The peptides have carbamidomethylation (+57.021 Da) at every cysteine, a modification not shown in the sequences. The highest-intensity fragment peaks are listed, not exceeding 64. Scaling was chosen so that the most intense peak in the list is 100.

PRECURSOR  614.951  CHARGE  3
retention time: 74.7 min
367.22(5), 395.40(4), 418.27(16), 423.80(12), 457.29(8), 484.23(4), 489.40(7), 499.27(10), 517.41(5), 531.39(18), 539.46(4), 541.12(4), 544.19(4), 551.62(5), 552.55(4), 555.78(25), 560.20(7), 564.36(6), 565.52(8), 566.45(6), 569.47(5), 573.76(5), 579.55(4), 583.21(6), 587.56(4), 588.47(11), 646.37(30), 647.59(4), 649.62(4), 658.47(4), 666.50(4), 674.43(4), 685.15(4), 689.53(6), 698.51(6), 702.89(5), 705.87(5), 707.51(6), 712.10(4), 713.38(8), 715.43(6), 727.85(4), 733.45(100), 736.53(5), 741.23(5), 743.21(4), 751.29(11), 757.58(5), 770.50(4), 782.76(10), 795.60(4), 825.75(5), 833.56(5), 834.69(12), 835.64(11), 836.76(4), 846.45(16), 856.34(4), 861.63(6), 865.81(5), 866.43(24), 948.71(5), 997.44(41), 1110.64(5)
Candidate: TQNIMYDMISDLNER
ID confidence: almost certain, 99%
Lower-ranked matches: n/a
Formula: C76H123N21O28S2
Calculated mass: 1841.8288 Da
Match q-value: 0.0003
Stretches of unproven order: T1-I4, N13-E14
Peaks accounted for:
mz,ion
733.45,y_6
997.44,b_8
646.37,y_5
555.78,b_9 2+
866.43,b_7
531.39,y_4
418.27,y_3
846.45,y_7
423.80,y_7 2+
834.69,b_14 2+
751.29,b_6
588.47,b_5
499.27,b_8 2+
713.38,b_12 2+
457.29,b_4
489.40,y_8 2+
715.43,y_6-H2O
1110.64,b_9

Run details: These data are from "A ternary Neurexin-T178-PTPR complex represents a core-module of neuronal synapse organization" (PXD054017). The study's record names Mus musculus and Rattus norvegicus. The sample: material: brain membrane fraction; treatment: affinity purification with anti-NRX1-3; method: Orbitrap Elite, CID top10. Protease used: trypsin. The method of fragmentation was CID. Low-resolution MS/MS; allow 0.5 m/z on fragment masses.